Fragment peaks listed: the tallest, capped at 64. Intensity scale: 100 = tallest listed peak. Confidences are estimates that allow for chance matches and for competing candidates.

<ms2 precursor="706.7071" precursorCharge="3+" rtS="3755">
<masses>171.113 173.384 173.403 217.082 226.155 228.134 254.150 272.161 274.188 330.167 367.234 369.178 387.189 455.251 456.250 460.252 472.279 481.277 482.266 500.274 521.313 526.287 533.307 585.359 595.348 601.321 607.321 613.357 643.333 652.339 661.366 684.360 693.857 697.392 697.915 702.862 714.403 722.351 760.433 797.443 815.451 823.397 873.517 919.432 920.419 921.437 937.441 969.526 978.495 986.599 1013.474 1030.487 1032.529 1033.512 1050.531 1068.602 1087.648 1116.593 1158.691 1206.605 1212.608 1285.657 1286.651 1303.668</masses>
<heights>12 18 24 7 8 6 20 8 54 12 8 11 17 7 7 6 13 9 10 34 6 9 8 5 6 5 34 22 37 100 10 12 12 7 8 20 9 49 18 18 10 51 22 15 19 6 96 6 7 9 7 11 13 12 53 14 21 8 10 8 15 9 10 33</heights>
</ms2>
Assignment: GITDLITTPGVINTDFADVR (99%)
Molecular formula: C93H152N24O32 | Calculated mass: 2117.1004 Da | Cleavages seen: 16 of 19 | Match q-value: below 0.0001 | Precursor neutral mass: 2117.099 Da | Residues the ladder does not order: G1-I2, A17-D18, V19-R20
Fragment ions: y2 = 274.19, y4 = 460.25, y5 = 607.32, y6 = 722.35, y7 = 823.40, y8 = 937.44, y9 = 1050.53, y11 = 1206.61, y12 = 1303.67, y12^2 = 652.34, y13^2 = 702.86, b2 = 171.11, b3 = 272.16, b4 = 387.19, b5 = 500.27, b6 = 613.36, b7 = 714.40, b8 = 815.45, b10 = 969.53, b11 = 1068.60, y8-H2O = 919.43, y8-NH3 = 920.42, y12-H2O = 1285.66, y12-NH3 = 1286.65, y12-H2O^2 = 643.33, y13-H2O^2 = 693.86, b3-H2O = 254.15, b4-H2O = 369.18, b5-H2O = 482.27, b6-H2O = 595.35, b8-H2O = 797.44, a5 = 472.28, a6 = 585.36, internal TD = 217.08, internal IN = 228.13, internal ITD = 330.17, internal PGVI = 367.23, internal PGVIN = 481.28

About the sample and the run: organism=Ferrimicrobium acidiphilum DSM 19497. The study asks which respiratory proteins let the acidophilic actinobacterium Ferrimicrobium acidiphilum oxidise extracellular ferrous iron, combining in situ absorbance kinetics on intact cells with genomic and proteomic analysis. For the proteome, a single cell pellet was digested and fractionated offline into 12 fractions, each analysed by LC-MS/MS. Conditions of this sample: run type: fraction series; strain: DSM 19497; material: cells; fraction: basic reverse phase fraction 01. The proteins were cleaved with trypsin. Spectra were recorded on Orbitrap Fusion using HCD fragmentation.